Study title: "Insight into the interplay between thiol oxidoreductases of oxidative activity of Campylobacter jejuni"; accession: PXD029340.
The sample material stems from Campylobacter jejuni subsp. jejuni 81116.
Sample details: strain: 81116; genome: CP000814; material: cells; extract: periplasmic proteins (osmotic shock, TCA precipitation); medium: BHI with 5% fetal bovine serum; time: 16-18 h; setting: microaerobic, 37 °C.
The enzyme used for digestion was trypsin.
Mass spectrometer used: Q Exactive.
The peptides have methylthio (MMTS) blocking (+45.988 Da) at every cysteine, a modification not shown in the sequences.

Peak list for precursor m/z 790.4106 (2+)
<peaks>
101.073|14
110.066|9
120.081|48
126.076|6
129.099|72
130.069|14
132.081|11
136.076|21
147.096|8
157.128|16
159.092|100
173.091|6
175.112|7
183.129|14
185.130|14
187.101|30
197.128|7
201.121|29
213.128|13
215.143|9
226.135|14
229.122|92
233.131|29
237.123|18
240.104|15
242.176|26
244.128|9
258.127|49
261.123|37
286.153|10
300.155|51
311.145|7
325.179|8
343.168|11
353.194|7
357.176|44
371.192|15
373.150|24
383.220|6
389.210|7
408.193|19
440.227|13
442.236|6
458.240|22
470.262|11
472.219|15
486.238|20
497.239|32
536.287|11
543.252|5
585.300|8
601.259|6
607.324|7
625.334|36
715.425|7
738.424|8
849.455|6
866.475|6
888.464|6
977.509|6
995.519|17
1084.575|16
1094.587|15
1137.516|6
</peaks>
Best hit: IDAWVEQIKPYFA
Probability: 99%
Next best: none close
Elemental formula: C77H110N16O20
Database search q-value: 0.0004
Precursor neutral mass: 1578.807 Da
Marked peaks: immonium W at 159.092; b3 at 300.155; immonium F at 120.081; VEQ internal at 357.176; PY internal at 261.123; y5 at 625.334; y4 at 497.239; a2 at 201.121; DAW internal at 373.150; a4 at 458.240; immonium Y at 136.076; b4 at 486.238; PYF internal at 408.193; y2 at 237.123; y8 at 995.519; y9 at 1094.587; DAWV internal at 472.219; EQI internal at 371.192; VEQI internal at 470.262; KPYF internal at 536.287; WV internal at 286.153; b5 at 585.300; y6 at 738.424; y8-H2O at 977.509; y7 at 866.475; y7-NH3 at 849.455; WVEQ internal at 543.252